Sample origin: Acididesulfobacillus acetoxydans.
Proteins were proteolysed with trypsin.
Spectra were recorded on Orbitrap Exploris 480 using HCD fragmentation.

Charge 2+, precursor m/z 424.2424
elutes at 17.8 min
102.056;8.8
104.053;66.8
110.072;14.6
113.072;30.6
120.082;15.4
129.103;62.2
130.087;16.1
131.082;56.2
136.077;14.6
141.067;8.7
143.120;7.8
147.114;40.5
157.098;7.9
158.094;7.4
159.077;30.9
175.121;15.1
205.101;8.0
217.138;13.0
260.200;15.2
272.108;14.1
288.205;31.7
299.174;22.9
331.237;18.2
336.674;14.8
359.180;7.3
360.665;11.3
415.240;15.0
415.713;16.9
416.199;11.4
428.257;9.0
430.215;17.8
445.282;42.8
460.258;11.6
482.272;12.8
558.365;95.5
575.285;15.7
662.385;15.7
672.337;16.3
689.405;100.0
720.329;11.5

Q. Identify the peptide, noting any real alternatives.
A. GTMLNALK (confidence 99%)

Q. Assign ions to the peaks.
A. 689.405 -> y6, 558.365 -> y5, 104.053 -> immonium M, 129.103 -> y1-H2O, 131.082 -> a2, 445.282 -> y4, 147.114 -> y1, 159.077 -> b2, 299.174 -> internal LNA, 331.237 -> y3, 430.215 -> internal MLNA, 130.087 -> y1-NH3, 260.200 -> y2, 415.240 -> precursor-H2O++, 272.108 -> b3-H2O, 428.257 -> y4-NH3, 141.067 -> b2-H2O, 359.180 -> internal MLN

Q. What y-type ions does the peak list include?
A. y1, y2, y3, y4, y5 and y6.

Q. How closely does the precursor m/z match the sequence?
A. With a calculated m/z of 424.2389, the error comes to +8.2 ppm.